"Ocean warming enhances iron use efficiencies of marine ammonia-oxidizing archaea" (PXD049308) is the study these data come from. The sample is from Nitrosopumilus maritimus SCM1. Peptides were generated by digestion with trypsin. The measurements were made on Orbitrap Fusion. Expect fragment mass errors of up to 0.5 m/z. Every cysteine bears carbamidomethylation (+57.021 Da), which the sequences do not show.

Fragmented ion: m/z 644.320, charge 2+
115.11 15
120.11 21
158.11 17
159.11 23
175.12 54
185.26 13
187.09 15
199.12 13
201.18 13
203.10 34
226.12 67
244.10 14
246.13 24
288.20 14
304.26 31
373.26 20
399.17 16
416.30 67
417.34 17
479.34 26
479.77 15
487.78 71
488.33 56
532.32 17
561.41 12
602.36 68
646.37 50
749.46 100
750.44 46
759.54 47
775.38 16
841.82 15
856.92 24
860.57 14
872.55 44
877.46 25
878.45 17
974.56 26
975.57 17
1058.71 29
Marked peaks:
mz,ion
175.12,y1
246.13,y2
416.30,y4
602.36,y5
749.46,y6
877.46,y7
974.56,y8
487.78,y8^2
158.11,y1-17
399.17,y4-17
226.12,b2-17
120.11,immonium F
159.11,immonium W
417.34,y4 13C
750.44,y6 13C
878.45,y7 13C
975.57,y8 13C
Proposed peptide: (pyro)-QMAPQFWGIAR - very high
Formula: C60H86N16O14S; Calculated monoisotopic mass: 1286.6230 Da; Explained intensity: 55%; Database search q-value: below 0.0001; Species: Nitrosopumilus maritimus; Measured neutral mass: 1286.625 Da; Residues whose order the peaks leave open: Q1-A3, G8-I9